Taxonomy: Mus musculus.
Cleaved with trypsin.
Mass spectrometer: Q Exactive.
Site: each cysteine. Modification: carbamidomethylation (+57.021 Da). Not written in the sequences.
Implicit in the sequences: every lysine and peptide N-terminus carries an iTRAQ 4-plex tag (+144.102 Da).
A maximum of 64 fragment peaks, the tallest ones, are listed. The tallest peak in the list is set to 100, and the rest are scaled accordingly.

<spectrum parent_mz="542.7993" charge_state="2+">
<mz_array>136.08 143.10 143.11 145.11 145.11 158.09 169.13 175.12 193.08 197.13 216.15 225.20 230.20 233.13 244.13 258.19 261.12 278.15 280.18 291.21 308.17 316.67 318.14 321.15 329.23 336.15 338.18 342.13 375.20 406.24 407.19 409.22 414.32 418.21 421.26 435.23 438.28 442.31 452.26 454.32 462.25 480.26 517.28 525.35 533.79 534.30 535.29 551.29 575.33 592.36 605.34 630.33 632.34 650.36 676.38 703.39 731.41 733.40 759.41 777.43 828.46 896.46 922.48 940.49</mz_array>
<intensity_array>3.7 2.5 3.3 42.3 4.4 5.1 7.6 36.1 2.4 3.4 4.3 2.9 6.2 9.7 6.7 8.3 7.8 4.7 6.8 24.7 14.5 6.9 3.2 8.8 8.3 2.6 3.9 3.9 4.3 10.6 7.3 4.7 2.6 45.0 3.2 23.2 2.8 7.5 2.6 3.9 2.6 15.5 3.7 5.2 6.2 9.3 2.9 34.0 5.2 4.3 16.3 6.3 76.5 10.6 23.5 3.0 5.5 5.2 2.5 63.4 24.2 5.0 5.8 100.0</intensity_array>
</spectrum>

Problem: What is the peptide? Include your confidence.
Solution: YTAAVPYR
Match probability: 99%
Competing matches: none found

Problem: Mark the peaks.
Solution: 136.08 imm. Y, 145.11 cleaved tag, 158.09 y1-NH3, 169.13 internal VP-CO, 175.12 y1, 197.13 internal VP, 233.13 internal PY-CO, 244.13 internal TAA, 261.12 internal PY, 280.18 a1, 308.17 b1, 321.15 y2-NH3, 338.18 y2, 409.22 b2, 418.21 y3-NH3, 435.23 y3, 452.26 a3, 462.25 b3-H2O, 480.26 b3, 517.28 y4-NH3, 533.79 precursor-H2O++, 534.30 y4, 551.29 b4, 605.34 y5, 650.36 b5, 676.38 y6, 759.41 y7-H2O, 777.43 y7

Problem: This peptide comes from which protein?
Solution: 7-dehydrocholesterol reductase (Dhcr7, O88455), residues 458 to 465.

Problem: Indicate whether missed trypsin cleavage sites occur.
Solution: No missed cleavages.

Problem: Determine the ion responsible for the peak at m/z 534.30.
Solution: The identity of the m/z 534.30 peak is y4: the last 4 residues (VPYR), charge 1+.

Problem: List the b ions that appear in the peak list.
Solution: b1, b2, b3, b4 and b5.